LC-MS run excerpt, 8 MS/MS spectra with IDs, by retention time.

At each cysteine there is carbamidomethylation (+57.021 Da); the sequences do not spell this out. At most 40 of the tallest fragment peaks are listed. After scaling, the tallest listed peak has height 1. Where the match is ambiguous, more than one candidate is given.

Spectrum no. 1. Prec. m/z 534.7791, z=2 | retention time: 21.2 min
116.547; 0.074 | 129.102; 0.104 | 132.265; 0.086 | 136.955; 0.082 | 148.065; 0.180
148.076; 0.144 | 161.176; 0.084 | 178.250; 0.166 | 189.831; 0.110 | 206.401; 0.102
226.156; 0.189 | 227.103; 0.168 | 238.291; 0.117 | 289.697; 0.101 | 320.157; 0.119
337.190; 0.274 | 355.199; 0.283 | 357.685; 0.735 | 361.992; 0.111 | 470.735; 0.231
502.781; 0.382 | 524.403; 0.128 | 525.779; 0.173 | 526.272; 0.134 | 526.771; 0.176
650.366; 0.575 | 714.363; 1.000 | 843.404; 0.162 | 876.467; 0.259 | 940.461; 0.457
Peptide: KPEPPTM[+15.9949]PR
Certainty: 90%
Other contenders: none in contention
Annotated peaks: 714.36: y6; 357.69: y6++; 843.40: y7; 940.46: y8; 470.74: y8++; 226.16: b2; 355.20: b3; 650.37: y6-CH4SO; 876.47: y8-CH4SO; 337.19: b3-H2O; 502.78: prec-CH4SO++; 525.78: prec-H2O++; 526.27: prec-NH3++; 227.10: int PE; 526.77: prec-NH3++ isotope

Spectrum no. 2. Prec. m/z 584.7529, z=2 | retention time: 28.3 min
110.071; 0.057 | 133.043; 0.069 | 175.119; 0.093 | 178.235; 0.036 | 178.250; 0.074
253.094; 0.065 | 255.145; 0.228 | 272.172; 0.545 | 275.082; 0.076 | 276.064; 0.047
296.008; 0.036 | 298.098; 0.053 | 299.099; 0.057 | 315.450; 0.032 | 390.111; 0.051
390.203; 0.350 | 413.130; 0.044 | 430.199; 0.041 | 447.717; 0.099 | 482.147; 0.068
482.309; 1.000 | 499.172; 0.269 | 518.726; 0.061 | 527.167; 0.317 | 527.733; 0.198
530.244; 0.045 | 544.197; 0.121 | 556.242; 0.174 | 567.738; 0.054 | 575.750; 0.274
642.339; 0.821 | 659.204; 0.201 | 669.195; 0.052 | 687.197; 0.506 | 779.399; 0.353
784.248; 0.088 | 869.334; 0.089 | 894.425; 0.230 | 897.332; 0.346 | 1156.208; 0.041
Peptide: GGCDHCPIPR
Certainty: 99%
Other contenders: none in contention
Annotated peaks: 175.12: y1; 272.17: y2; 482.31: y4; 642.34: y5; 779.40: y6; 390.20: y6++; 894.43: y7; 447.72: y7++; 527.73: y8++; 556.24: y9++; 275.08: b3; 390.11: b4; 527.17: b5; 687.20: b6; 784.25: b7; 897.33: b8; 255.15: y2-NH3; 518.73: y8-H2O++; 499.17: a5; 659.20: a6; 869.33: a8; 575.75: prec-H2O++; 253.09: int DH; 276.06: int CD; 298.10: int HC; 110.07: imm H; 133.04: imm C(cam)

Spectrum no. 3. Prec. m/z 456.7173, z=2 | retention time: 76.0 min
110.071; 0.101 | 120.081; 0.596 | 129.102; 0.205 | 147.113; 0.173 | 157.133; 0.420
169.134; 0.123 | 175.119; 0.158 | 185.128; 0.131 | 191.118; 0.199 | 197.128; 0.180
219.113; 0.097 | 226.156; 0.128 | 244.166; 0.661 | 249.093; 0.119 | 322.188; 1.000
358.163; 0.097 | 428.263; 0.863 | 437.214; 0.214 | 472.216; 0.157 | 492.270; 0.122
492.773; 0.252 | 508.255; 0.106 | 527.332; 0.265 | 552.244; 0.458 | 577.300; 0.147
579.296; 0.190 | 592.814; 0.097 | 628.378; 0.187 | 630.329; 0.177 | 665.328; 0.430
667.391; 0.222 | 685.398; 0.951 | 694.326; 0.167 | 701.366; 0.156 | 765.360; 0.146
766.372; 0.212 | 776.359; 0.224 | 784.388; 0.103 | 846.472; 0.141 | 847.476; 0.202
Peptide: FADWM[+15.9949]VK
Certainty: 90%
Other contenders: none in contention
Annotated peaks: 147.11: y1; 579.30: y4; 694.33: y5; 765.36: y6; 219.11: b2; 129.10: y1-H2O; 630.33: y5-CH4SO; 701.37: y6-CH4SO; 191.12: a2; 120.08: imm F

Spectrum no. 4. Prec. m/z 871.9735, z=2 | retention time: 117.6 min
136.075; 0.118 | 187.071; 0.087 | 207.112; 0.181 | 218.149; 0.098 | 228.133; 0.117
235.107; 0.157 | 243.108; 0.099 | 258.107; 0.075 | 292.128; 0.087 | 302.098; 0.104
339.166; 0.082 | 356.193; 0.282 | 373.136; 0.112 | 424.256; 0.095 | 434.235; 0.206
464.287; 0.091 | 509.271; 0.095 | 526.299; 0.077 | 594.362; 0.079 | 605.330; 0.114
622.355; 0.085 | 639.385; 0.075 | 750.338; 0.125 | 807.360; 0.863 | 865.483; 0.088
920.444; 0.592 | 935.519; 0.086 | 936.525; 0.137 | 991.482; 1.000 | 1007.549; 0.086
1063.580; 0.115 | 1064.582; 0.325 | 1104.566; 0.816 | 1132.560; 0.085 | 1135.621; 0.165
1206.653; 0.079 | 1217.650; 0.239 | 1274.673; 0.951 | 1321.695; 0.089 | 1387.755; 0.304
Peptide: LNQLGLLAIGNSDTSAR
Certainty: 99%
Other contenders: none in contention
Annotated peaks: 434.24: y4; 750.34: y7; 807.36: y8; 920.44: y9; 991.48: y10; 1104.57: y11; 1217.65: y12; 1274.67: y13; 1387.76: y14; 228.13: b2; 356.19: b3; 526.30: b5; 639.39: b6; 339.17: b3-NH3; 509.27: b5-NH3; 622.36: b6-NH3; 243.11: int NQ
Likely co-fragmented peptide: YAGEDAAGAAAESLFVAK/2 at m/z 870.93, with 218.15: y2; 235.11: b2; 292.13: b3; 464.29: y4; 935.52: y9; 1063.58: y11

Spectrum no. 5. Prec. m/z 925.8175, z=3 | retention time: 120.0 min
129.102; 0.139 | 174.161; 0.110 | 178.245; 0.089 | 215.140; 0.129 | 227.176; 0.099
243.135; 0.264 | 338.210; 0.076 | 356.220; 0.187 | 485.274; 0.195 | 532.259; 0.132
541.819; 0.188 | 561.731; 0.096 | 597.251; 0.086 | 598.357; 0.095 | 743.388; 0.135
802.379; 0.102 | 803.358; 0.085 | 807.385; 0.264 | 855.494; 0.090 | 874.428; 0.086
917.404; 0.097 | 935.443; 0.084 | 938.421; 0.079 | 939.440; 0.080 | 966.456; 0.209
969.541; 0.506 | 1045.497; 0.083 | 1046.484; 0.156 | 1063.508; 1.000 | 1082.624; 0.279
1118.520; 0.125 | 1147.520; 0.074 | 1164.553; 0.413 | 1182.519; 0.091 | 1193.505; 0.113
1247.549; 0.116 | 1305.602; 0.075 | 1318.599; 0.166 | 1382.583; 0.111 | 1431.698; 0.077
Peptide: SGSSVKPVLNILETSVTPPTYNETNK
Certainty: 90%
Other contenders: none in contention
Annotated peaks: 966.46: y8; 1063.51: y9; 532.26: y9++; 1164.55: y10; 855.49: b9; 969.54: b10; 485.27: b10++; 1082.62: b11; 541.82: b11++; 598.36: b12++; 129.10: y1-H2O; 1045.50: y9-H2O; 1046.48: y9-NH3; 1147.52: y10-NH3; 215.14: int LE-CO; 227.18: int IL; 243.14: int LE; 338.21: int ILE-H2O; 356.22: int ILE

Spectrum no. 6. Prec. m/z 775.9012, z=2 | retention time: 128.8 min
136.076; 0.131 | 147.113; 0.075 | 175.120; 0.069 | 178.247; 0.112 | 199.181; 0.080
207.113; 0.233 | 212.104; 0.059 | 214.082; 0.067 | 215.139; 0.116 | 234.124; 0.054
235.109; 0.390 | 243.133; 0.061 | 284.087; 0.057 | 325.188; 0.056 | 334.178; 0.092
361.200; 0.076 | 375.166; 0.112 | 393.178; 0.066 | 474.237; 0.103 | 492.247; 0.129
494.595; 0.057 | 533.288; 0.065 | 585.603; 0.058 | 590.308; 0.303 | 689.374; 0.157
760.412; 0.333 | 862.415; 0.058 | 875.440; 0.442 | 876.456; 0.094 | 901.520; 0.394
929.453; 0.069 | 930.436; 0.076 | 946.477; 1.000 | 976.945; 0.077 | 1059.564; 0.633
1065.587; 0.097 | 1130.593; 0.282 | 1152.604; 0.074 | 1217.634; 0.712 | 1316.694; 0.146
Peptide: AYVSAIADAVGATWR
Certainty: 99%
Other contenders: none in contention
Annotated peaks: 175.12: y1; 361.20: y2; 533.29: y4; 590.31: y5; 689.37: y6; 760.41: y7; 875.44: y8; 946.48: y9; 1059.56: y10; 1130.59: y11; 1217.63: y12; 1316.69: y13; 235.11: b2; 334.18: b3; 492.25: b5; 929.45: y9-NH3; 474.24: b5-H2O; 207.11: a2; 136.08: imm Y

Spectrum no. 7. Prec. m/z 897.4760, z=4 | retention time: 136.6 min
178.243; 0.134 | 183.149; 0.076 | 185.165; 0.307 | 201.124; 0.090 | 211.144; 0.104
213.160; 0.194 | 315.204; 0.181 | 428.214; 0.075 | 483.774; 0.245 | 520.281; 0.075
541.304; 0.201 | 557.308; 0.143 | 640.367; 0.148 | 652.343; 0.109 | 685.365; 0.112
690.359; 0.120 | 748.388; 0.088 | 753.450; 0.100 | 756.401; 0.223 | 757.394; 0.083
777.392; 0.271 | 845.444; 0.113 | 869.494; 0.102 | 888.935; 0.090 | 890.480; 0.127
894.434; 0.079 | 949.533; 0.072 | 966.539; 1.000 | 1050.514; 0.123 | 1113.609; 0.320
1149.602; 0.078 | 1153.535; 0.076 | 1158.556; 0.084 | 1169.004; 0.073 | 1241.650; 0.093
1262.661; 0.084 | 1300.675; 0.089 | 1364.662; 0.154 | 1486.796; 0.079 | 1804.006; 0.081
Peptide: LVAGEAVLVGVNVDHDTLVQAGSTQFPLAQNQPAK
Certainty: 90%
Other contenders: none in contention
Annotated peaks: 315.20: y3; 557.31: y5; 685.37: y6; 756.40: y7; 869.49: y8; 966.54: y9; 483.77: y9++; 1113.61: y10; 213.16: b2; 541.30: b6; 640.37: b7; 753.45: b8; 845.44: b17++; 201.12: y2-NH3; 185.17: a2; 183.15: int PL-CO; 211.14: int PL; 428.21: int VNVD; 652.34: int PLAQNQ

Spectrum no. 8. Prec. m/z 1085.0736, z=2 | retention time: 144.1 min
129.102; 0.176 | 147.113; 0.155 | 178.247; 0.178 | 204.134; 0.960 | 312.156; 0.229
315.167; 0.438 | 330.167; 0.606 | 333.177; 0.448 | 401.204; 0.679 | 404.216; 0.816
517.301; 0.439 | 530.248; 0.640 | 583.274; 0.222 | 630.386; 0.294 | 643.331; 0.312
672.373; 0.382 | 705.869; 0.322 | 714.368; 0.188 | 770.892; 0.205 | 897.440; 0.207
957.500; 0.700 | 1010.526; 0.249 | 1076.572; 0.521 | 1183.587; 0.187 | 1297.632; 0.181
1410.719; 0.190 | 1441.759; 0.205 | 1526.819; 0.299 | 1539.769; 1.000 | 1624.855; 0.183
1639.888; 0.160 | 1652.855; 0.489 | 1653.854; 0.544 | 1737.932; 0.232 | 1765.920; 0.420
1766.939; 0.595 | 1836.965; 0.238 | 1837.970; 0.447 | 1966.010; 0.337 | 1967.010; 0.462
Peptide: [+42.0106]-SSLAEIASRPENLELLAEGK
Certainty: 99%
Other contenders: none in contention
Annotated peaks: 147.11: y1; 204.13: y2; 333.18: y3; 404.22: y4; 517.30: y5; 630.39: y6; 1526.82: y14; 1639.89: y15; 330.17: b3; 401.20: b4; 530.25: b5; 643.33: b6; 714.37: b7; 957.50: b9; 1183.59: b11; 1297.63: b12; 1410.72: b13; 705.87: b13++; 1539.77: b14; 1652.86: b15; 1765.92: b16; 1836.97: b17; 1966.01: b18; 129.10: y1-H2O; 315.17: y3-H2O; 312.16: b3-H2O; 1624.86: a15; 1737.93: a16; 1076.57: prec-NH3++; 583.27: int PENLE; 1653.85: b15 isotope; 1837.97: b17 isotope; 1967.01: b18 isotope

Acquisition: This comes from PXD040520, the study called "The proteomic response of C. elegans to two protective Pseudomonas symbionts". This sample is of Caenorhabditis elegans origin. The study asks how two protective Pseudomonas isolates from the natural C. elegans microbiota change the host proteome. Wild-type worms were raised on peptone-free medium plates with lawns of P. lurida MYb11, P. fluorescens MYb115 or the control E. coli OP50, and were harvested as young adults, with four biological replicates per diet. Conditions of this sample: material: whole body; genotype: wild type; treatment: Escherichia coli OP50 (control); time: 12 h post L4 (young adult); medium: peptone-free medium plates. Enzyme used for proteolysis: trypsin. Instrument and fragmentation method: Orbitrap Fusion Lumos, HCD.